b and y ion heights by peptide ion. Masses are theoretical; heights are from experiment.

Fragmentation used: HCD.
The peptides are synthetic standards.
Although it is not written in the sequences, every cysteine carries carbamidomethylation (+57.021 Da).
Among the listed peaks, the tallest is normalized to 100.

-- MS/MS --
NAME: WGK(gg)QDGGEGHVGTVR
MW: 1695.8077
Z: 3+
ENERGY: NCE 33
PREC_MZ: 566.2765
m/z Int. annotation
175.119 31 y1
244.108 4 b2
274.187 8 y2
334.696 20 y6 2+
363.206 17 y7 2+
375.235 5 y3
427.728 3 y8 2+
432.257 100 y4
456.238 7 y9 2+
484.749 39 y10 2+
486.246 33 b3
531.325 75 y5
542.263 65 y11 2+
583.752 11 b10 2+
606.292 41 y12 2+
614.305 4 b4
633.286 3 b11 2+
668.384 16 y6
712.321 7 b13 2+
725.405 34 y7
727.361 32 y13 2+
729.331 6 b5
755.871 51 y14 2+
761.855 22 b14 2+
786.353 4 b6
843.374 4 b7
854.448 4 y8
911.469 8 y9
968.491 23 y10
1029.438 4 b9
1083.518 24 y11
1211.576 14 y12

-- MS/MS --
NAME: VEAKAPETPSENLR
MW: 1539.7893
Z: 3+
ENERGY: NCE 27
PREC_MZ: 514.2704
m/z Int. annotation
175.119 2 y1
229.118 26 b2
300.155 3 b3
358.190 100 y6 2+
363.195 5 b7 2+
402.246 5 y3
408.714 10 y7 2+
413.719 7 b8 2+
428.250 3 b4
499.287 9 b5
521.762 5 y9 2+
531.289 10 y4
557.280 4 y10 2+
618.321 31 y5
621.328 3 y11 2+
656.846 26 y12 2+
715.373 81 y6
721.368 14 y13 2+
725.383 18 b7
816.421 6 y7
826.430 21 b8
945.464 1 y8
1042.516 12 y9
1113.553 4 y10

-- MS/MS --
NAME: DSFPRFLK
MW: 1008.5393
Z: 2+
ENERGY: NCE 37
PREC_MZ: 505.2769
m/z Int. annotation
147.113 19 y1
203.066 17 b2
260.197 3 y2
330.713 16 y5 2+
404.247 10 y6 2+
407.265 3 y3
447.763 5 y7 2+
563.366 6 y4
603.289 11 b5
660.419 100 y5
750.357 9 b6
807.488 14 y6
863.441 4 b7
894.520 2 y7

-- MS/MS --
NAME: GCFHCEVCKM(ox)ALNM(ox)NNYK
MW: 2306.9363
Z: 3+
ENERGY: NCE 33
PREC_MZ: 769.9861
m/z Int. annotation
147.113 39 y1
218.059 57 b2
310.176 34 y2
424.219 12 y3
502.187 47 b4
538.262 12 y4
662.217 30 b5
663.248 12 b10 2+
685.297 23 y5
698.767 22 b11 2+
709.815 7 y11 2+
791.260 64 b6
799.340 83 y6
890.328 100 b7
903.886 10 y14 2+
912.424 36 y7
972.415 11 y15 2+
983.461 52 y8
1050.359 54 b8
1130.497 11 y9
1178.454 34 b9

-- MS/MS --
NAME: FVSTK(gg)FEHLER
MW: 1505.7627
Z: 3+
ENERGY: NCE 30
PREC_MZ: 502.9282
m/z Int. annotation
175.119 8 y1
247.144 11 b2
277.656 1 y4 2+
304.162 7 y2
334.176 1 b3
415.711 1 y6 2+
417.246 10 y3
536.780 26 y7 2+
554.305 16 y4
587.304 17 y8 2+
602.311 12 b9 2+
630.820 100 y9 2+
680.354 14 y10 2+
683.347 16 y5
830.416 32 y6
1072.553 6 y7

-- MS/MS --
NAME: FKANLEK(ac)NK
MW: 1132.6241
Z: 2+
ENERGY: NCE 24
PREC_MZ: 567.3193
m/z Int. annotation
147.113 6 y1
261.156 8 y2
276.171 37 b2
347.208 7 b3
431.261 7 y3
461.251 2 b4
493.785 27 y8 2+
560.304 13 y4
574.335 5 b5
673.388 8 y5
703.377 5 b6
787.431 21 y6
858.468 100 y7
873.483 4 b7
987.526 4 b8

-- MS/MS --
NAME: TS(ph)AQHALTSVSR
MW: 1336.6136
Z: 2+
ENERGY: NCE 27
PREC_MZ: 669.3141
m/z Int. annotation
175.119 12 y1
262.151 8 y2
361.219 2 y3
435.743 50 y8 2+
448.251 21 y4
468.149 4 b4
499.773 17 y9 2+
535.291 22 y10 2+
549.299 50 y5
605.208 3 b5
618.790 5 y11 2+
662.383 81 y6
733.420 100 y7
789.329 4 b7
870.479 80 y8
998.538 9 y9

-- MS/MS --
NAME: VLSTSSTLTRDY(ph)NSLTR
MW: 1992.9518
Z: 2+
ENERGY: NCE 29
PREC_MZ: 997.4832
m/z Int. annotation
175.119 48 y1
213.160 20 b2
276.167 25 y2
590.326 10 y5
659.811 16 y10 2+
710.335 24 y11 2+
753.851 31 y12 2+
797.367 31 y13 2+
833.355 84 y6
847.891 44 y14 2+
891.407 100 y15 2+
947.949 50 y16 2+
1046.584 21 b10
1161.611 61 b11

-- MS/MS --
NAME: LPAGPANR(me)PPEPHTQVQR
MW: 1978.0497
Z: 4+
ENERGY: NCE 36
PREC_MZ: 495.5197
m/z Int. annotation
175.119 28 y1
211.144 15 b2
384.709 28 y6 2+
402.246 8 y3
433.236 89 y7 2+
530.305 36 y4
546.283 6 y9 2+
547.625 30 y14 3+
557.804 5 b11 2+
566.633 51 y15 3+
590.312 28 y16 3+
594.810 16 y10 2+
631.352 100 y5
736.889 17 y12 2+
768.411 21 y6
772.408 38 y13 2+
820.934 28 y14 2+
849.445 43 y15 2+
865.464 25 y7
884.964 44 y16 2+
1188.612 14 y10

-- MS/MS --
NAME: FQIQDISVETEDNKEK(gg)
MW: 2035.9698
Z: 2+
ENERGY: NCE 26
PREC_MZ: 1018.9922
m/z Int. annotation
261.156 17 y1
276.134 84 b2
389.218 23 b3
390.198 8 y2
517.277 10 b4
518.293 8 y3
632.304 42 b5
745.388 26 b6
747.363 18 y5
760.857 3 y12 2+
824.397 3 b14 2+
824.887 8 y13 2+
832.420 8 b7
876.406 17 y6
881.429 31 y14 2+
931.488 6 b8
945.458 5 y15 2+
977.453 42 y7
1060.531 7 b9
1106.496 68 y8
1205.564 23 y9
1292.596 100 y10
1405.648 25 b12
1520.708 28 y12
1648.766 15 y13
1761.850 11 y14
1776.829 5 b15

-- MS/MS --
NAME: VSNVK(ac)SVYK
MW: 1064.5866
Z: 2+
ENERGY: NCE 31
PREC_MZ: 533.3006
m/z Int. annotation
147.113 13 y1
187.108 30 b2
301.151 21 b3
310.176 21 y2
383.229 4 y6 2+
400.219 6 b4
409.245 8 y3
440.250 5 y7 2+
483.766 3 y8 2+
496.277 39 y4
570.325 3 b5
657.357 3 b6
666.382 96 y5
765.451 42 y6
879.493 79 y7
966.525 100 y8